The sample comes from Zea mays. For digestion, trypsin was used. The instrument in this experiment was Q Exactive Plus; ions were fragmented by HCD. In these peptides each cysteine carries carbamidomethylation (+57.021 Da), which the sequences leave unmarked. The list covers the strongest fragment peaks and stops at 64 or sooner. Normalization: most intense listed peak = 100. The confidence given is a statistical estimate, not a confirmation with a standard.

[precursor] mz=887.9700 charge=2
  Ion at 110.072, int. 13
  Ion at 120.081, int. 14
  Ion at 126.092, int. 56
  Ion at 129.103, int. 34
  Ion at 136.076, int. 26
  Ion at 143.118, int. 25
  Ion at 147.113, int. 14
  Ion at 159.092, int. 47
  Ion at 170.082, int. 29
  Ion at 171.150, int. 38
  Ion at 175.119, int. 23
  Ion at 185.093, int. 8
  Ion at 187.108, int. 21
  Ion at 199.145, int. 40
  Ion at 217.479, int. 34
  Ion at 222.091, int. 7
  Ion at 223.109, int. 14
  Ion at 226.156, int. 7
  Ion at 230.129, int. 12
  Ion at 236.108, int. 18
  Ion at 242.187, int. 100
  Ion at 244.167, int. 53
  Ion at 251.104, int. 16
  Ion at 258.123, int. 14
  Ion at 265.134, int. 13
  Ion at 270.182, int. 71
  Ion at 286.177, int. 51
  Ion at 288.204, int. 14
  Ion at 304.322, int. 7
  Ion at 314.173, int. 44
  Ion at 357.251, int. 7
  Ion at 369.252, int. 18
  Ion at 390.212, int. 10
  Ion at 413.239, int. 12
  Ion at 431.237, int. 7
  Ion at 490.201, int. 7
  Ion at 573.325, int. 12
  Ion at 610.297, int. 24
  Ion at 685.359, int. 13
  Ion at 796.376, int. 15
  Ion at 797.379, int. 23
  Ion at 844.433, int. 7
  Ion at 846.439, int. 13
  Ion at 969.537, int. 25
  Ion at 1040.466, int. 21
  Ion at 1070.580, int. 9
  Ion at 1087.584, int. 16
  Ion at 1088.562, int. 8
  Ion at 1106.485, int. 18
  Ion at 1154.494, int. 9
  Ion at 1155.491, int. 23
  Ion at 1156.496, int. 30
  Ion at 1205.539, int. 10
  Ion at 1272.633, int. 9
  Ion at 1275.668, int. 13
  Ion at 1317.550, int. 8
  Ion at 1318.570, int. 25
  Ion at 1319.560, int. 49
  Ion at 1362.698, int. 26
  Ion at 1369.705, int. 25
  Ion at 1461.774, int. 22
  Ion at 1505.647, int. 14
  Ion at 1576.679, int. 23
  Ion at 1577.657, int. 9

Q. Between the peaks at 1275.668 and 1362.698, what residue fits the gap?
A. The difference is 87.030, which corresponds to serine (S), residue mass 87.032.

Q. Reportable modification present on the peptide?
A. Yes, it carries malonylation on K1.

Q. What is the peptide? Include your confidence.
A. {"K(mal)VVSSTGALCLSEIPK": 0.99}

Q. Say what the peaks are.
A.
- y1, 147.113
- y2, 244.167
- y3, 357.251
- y5, 573.325
- y7, 846.439
- y10, 1087.584
- y12, 1275.668
- y13, 1362.698
- y14, 1461.774
- b2, 314.173
- b3, 413.239
- y1-H2O, 129.103
- y2-H2O, 226.156
- b12-NH3, 1272.633
- a1, 187.108
- a2, 286.177
- internal CLSE, 490.201

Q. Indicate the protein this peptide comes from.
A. Dihydrolipoyl dehydrogenase (LOC103650140, A0A1D6MSE3), residues 196 to 211 (shared; other genes: 5).

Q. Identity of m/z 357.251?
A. m/z 357.251: y3, the last 3 residues (IPK), charge 1+.

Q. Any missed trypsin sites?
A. No, none.

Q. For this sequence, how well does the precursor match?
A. The m/z calculates to 887.9664, so the error is +4.1 ppm.